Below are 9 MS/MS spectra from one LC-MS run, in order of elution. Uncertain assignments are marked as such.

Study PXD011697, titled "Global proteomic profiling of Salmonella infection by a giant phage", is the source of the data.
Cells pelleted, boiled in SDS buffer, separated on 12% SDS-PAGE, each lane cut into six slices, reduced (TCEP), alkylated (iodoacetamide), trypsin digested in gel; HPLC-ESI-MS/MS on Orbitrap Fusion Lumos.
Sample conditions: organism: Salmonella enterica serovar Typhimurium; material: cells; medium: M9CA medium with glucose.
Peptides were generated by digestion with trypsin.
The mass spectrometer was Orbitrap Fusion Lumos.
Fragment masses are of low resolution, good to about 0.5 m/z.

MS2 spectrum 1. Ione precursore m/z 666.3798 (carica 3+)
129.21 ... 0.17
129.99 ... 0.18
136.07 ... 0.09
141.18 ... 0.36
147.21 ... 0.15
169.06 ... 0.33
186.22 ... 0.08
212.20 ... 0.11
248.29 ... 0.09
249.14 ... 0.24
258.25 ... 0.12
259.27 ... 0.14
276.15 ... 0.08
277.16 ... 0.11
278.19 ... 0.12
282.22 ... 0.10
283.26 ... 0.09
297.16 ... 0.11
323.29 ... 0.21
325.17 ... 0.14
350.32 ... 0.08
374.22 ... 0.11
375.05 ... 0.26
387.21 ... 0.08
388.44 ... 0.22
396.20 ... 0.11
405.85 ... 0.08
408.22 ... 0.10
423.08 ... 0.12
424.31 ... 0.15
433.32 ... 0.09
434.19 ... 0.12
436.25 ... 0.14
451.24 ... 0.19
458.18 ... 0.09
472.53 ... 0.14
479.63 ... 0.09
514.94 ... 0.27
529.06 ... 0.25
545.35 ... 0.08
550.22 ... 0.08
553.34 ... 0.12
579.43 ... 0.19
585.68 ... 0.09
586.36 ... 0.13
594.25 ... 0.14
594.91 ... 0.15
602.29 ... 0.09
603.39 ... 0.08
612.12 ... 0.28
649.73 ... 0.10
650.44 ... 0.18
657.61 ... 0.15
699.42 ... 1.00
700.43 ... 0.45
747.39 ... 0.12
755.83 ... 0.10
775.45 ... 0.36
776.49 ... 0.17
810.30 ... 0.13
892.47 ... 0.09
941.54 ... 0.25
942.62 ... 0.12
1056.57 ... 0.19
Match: K(+57.02)HQKPVPALNQPGGIVEK
Estimated probability: 0.50
Other candidates: (+57.02)-KHQKPVPALNQPGGIVEK - 0.15; KH(+57.02)QKPVPALNQPGGIVEK - 0.05; other - 0.30
Positional isomers that this scan does not fully resolve.
Peak annotations under the best match:
129.21,y1-H2O
147.21,y1
258.25,y2-H2O
276.15,y2
323.29,b2
350.32,y7^2
375.05,y3
388.44,b6^2
433.32,b3-H2O
451.24,b3
472.53,b8^2
529.06,b9^2
545.35,y5
579.43,b4
602.29,y6
612.12,y12^2
699.42,y7
700.43,y7 isotope
755.83,b14^2
775.45,b6
776.49,b6 isotope
941.54,y9
942.62,y9 isotope
1056.57,b9

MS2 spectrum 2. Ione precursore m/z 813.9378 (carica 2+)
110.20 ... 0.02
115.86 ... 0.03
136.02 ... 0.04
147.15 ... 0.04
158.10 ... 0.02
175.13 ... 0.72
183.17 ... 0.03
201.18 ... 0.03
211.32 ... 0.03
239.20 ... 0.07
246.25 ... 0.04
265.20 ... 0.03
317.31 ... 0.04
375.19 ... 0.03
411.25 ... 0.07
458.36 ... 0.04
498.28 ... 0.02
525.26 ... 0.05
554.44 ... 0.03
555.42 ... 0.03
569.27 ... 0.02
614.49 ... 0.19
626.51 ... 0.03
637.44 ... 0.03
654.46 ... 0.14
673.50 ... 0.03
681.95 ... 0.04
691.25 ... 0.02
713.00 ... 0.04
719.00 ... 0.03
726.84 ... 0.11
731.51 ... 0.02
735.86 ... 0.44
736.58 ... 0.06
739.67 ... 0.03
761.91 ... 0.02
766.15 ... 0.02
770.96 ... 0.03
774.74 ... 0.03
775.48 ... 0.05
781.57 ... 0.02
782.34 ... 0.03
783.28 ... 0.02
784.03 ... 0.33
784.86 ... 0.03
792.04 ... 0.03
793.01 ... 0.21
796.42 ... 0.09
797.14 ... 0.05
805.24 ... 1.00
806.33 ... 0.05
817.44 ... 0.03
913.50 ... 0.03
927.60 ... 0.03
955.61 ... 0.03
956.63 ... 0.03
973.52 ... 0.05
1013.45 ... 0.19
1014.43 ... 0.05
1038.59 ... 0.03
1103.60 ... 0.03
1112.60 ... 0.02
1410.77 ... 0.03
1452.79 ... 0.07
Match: (+26.02)-VRENEPFDVALRR
Estimated probability: 0.85
Other candidates: other - 0.15
Peak annotations:
158.10,y1-NH3
175.13,y1
265.20,b2-NH3
411.25,b3
498.28,y4-NH3
525.26,b4
614.49,y5
637.44,b5-NH3
654.46,b5
673.50,y11^2
726.84,b12^2
805.24,p-H2O^2
955.61,y8-H2O
956.63,y8-NH3
973.52,y8
1013.45,b8
1014.43,b8 isotope
1112.60,b9
1452.79,b12

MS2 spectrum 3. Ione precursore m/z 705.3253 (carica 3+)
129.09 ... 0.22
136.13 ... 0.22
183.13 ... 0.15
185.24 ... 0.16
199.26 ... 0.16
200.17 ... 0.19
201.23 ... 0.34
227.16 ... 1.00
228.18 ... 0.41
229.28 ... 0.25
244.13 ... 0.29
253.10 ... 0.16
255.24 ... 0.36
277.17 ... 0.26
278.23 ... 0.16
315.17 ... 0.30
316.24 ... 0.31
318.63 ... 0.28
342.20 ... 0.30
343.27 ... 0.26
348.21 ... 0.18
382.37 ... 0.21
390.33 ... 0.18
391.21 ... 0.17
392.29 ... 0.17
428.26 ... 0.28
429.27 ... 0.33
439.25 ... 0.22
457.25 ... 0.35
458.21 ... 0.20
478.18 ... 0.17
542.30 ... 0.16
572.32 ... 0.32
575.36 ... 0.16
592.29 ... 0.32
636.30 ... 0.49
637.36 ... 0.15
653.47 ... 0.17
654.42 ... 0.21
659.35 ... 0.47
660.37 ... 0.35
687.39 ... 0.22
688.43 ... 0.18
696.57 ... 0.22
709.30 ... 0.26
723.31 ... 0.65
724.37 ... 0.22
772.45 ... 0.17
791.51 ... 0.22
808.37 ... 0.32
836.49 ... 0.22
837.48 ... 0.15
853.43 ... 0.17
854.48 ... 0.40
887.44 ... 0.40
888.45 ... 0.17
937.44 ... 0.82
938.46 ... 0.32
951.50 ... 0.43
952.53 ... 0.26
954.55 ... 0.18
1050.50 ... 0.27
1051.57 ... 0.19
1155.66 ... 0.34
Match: DHLN(+0.98)GNGVEIIDISPM(+15.99)GC(+57.02)R
Estimated probability: 0.50
Other candidates: DHLNGN(+0.98)GVEIIDISPM(+15.99)GC(+57.02)R - 0.50
Positional isomers that this scan does not fully resolve.
Peak annotations under the best match:
253.10,b2
318.63,y5^2
348.21,b3-H2O
392.29,y3
636.30,y5
637.36,y5 isotope
687.39,b13-H2O^2
696.57,b13^2
709.30,b7
723.31,y6
724.37,y6 isotope
808.37,b8
836.49,y7
937.44,b9
938.46,b9 isotope
951.50,y8
952.53,y8 isotope
1050.50,b10
1051.57,b10 isotope

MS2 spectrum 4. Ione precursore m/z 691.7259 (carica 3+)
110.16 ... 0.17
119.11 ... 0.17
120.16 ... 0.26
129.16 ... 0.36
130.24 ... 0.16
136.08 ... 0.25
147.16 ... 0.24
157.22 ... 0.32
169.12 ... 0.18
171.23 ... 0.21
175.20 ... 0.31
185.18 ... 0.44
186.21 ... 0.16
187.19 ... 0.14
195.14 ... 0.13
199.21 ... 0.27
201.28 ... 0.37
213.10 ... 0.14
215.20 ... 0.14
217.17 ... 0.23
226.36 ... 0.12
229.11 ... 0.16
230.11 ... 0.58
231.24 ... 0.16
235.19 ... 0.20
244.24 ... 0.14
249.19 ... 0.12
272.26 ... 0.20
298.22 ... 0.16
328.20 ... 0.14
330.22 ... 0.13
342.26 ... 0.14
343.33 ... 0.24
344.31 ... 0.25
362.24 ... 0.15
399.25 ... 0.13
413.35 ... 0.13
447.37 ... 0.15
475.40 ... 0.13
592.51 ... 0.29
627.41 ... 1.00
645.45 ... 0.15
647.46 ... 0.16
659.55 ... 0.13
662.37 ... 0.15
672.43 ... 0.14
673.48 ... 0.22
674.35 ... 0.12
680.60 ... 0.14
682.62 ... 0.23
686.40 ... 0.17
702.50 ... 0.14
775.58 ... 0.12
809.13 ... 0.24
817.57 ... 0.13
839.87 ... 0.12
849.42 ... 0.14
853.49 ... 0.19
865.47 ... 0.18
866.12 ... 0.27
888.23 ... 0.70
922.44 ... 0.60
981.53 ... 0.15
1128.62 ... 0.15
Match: TQLIDVIADKAELSKTQAK isolated at M+1
Estimated probability: 0.90
Other candidates: none in contention
Peak annotations:
129.16,y1-H2O
147.16,y1
213.10,b2-NH3
230.11,b2
328.20,y3-H2O
343.33,b3
447.37,y4
645.45,y12^2 or y6-NH3
662.37,y6
775.58,y7
809.13,y15^2
865.47,y16^2
922.44,y17^2

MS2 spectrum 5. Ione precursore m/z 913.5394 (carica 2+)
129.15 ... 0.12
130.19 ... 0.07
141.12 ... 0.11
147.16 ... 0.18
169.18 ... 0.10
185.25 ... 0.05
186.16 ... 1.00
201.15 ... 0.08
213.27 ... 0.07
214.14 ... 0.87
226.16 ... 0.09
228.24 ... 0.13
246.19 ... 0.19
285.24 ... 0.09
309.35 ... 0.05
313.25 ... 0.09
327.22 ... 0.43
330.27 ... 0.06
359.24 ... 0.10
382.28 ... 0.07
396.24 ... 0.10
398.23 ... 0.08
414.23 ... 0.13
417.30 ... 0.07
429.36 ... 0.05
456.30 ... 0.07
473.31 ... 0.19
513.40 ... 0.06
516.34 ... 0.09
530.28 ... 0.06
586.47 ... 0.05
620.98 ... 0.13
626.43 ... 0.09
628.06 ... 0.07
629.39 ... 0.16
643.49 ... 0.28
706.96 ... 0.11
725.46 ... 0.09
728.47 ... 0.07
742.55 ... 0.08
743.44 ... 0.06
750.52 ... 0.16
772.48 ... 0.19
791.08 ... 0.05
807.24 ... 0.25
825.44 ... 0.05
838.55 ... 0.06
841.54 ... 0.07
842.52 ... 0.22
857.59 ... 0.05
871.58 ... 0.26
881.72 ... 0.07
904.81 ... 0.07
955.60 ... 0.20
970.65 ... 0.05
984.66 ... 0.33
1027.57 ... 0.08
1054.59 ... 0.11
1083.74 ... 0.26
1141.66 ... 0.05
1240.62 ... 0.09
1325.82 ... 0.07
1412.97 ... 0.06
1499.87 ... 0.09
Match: NVLSSGK(+57.02)VIVEGINLVK
Estimated probability: 0.75
Other candidates: other - 0.25
Peak annotations:
129.15,y1-H2O
147.16,y1
186.16,a2
214.14,b2
228.24,y2-H2O
246.19,y2
309.35,b3-H2O
327.22,b3
359.24,y3
396.24,b4-H2O
414.23,b4
456.30,y4-NH3
473.31,y4
530.28,a6
586.47,y5
620.98,b12^2
626.43,y6-NH3
643.49,y6
706.96,y13^2
725.46,b7-H2O
743.44,b7
750.52,y14^2
772.48,y7
791.08,b15^2
807.24,y15^2
825.44,b8-NH3
842.52,b8
871.58,y8
904.81,p-H2O^2
955.60,b9
984.66,y9
1054.59,b10
1083.74,y10
1240.62,b12
1412.97,y13
1499.87,y14

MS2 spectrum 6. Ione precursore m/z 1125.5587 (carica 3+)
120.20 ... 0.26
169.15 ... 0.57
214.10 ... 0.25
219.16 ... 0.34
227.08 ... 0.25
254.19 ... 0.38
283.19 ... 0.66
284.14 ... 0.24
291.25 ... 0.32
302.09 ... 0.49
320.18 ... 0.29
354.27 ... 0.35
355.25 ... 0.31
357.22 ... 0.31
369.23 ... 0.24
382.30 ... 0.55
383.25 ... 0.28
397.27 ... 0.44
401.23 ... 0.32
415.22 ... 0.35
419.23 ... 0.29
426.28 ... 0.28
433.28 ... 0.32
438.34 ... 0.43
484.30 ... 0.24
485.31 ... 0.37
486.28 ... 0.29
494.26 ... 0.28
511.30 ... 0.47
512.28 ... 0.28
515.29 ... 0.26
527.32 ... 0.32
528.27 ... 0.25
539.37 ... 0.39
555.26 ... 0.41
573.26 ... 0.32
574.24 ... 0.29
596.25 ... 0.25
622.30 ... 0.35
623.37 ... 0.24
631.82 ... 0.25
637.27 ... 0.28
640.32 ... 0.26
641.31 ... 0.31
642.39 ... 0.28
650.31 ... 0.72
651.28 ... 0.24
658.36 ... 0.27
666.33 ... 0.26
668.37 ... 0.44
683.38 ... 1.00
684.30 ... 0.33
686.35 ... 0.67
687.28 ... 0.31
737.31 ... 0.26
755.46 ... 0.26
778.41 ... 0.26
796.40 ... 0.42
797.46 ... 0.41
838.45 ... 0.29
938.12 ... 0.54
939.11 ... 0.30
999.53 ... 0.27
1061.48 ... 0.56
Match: GTLM(+15.99)ATLPANVEGDIPAIGFISHVDTSPDFSGK isolated at M+1
Estimated probability: 0.90
Other candidates: none in contention
Peak annotations:
120.20,immonium F
291.25,y3
369.23,y7^2
419.23,b4
438.34,y4
650.31,y6
651.28,y6 isotope
737.31,y7
838.45,y8
938.12,y18^2

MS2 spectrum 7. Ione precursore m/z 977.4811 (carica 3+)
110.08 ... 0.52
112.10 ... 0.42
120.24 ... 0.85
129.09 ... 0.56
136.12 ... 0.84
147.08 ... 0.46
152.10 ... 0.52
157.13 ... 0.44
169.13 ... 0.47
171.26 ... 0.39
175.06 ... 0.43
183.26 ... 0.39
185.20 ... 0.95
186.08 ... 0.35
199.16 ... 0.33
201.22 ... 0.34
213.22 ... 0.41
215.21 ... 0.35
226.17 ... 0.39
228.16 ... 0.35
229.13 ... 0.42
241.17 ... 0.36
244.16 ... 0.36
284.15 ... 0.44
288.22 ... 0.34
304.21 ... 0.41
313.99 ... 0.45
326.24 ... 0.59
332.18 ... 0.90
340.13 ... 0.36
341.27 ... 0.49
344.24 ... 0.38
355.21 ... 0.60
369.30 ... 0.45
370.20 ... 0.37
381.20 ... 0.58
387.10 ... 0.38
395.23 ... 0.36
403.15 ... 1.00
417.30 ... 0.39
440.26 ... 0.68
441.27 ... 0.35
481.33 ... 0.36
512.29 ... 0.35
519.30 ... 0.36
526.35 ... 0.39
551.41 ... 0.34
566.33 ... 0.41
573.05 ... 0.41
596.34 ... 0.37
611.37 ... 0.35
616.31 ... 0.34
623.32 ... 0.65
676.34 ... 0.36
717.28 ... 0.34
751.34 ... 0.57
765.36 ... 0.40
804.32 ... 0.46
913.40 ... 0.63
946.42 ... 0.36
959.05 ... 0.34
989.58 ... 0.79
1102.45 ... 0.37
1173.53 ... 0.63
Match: (+26.02)-TGFAYGAGVQINPVENIAINASYEYSR
Estimated probability: 0.90
Other candidates: none in contention
Peak annotations:
120.24,immonium F
136.12,immonium Y
157.13,a2 or y1-H2O
175.06,y1
185.20,b2
304.21,a3
332.18,b3
403.15,b4
566.33,b5
623.32,b6
717.28,y5
751.34,b8
765.36,y13^2
804.32,y6
989.58,y8
1102.45,y9
1173.53,y10

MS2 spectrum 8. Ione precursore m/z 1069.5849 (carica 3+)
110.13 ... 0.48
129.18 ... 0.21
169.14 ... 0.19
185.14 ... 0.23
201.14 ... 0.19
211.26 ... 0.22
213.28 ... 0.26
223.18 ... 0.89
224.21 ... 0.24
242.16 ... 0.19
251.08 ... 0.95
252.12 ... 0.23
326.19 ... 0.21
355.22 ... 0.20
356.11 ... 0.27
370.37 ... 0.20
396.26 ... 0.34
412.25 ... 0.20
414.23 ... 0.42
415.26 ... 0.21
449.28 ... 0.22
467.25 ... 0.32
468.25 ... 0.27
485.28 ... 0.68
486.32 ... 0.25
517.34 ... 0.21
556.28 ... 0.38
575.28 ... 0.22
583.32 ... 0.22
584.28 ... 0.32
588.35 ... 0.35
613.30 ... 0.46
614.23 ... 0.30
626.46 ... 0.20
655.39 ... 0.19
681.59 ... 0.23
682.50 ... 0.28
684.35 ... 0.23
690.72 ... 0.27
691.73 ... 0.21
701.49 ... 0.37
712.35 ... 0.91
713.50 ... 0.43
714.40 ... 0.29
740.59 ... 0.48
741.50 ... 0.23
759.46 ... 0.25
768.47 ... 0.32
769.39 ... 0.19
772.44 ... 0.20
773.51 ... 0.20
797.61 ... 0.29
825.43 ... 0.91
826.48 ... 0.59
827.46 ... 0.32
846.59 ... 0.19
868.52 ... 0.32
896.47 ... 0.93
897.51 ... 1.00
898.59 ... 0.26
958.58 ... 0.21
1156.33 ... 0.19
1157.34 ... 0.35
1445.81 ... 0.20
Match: HIYAQVIAPNGSEVLVAASTVEK(+57.02)AIAEQLK
Estimated probability: 0.65
Other candidates: other - 0.35
Peak annotations:
110.13,immonium H
129.18,y1-H2O
223.18,a2
242.16,y2-H2O
251.08,b2
414.23,b3
467.25,b4-H2O
485.28,b4
486.32,b4 isotope
517.34,y4
588.35,y5
613.30,b5
626.46,b12^2
684.35,y6-NH3 or a6
701.49,y6
712.35,b6
713.50,b6 isotope
740.59,b14^2
772.44,y7
825.43,b7
826.48,b7 isotope
846.59,b16^2
896.47,b8
897.51,b26^3
1156.33,y22^2

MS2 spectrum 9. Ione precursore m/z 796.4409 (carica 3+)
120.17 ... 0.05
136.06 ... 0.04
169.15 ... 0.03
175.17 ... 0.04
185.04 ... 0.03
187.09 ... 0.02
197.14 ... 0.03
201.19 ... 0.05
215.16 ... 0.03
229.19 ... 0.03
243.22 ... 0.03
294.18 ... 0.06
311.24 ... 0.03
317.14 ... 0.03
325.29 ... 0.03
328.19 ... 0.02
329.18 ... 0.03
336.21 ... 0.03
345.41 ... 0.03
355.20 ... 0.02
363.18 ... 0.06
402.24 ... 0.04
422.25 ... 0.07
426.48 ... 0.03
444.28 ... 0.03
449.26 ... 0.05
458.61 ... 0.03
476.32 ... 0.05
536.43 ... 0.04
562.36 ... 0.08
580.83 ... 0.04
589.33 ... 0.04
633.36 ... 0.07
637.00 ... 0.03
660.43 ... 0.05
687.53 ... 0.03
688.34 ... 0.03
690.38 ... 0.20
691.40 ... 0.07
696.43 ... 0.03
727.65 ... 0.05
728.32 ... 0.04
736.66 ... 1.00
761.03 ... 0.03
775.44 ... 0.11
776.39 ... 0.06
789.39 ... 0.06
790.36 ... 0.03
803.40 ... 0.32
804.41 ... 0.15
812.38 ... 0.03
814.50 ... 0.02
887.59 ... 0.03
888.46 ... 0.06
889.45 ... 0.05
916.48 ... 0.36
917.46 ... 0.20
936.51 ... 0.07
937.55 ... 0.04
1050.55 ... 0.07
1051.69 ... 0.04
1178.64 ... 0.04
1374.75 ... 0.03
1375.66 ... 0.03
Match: (+26.02)-HGDLLAGLLPPVQNFEALLSTR
Estimated probability: 0.85
Other candidates: other - 0.15
Peak annotations:
120.17,immonium F
136.06,a1
175.17,y1
317.14,b6^2
336.21,b3
363.18,y3
402.24,b8^2
449.26,b4
476.32,y4
562.36,b5
589.33,y5
633.36,b6
660.43,y6
690.38,b7
691.40,b7 isotope
736.66,y13^2
775.44,a8
789.39,y7
790.36,y7 isotope
803.40,b8
804.41,b8 isotope
916.48,b9
917.46,b9 isotope
936.51,y8
937.55,y8 isotope
1050.55,y9
1051.69,y9 isotope
1178.64,y10
1374.75,y12
1375.66,y12 isotope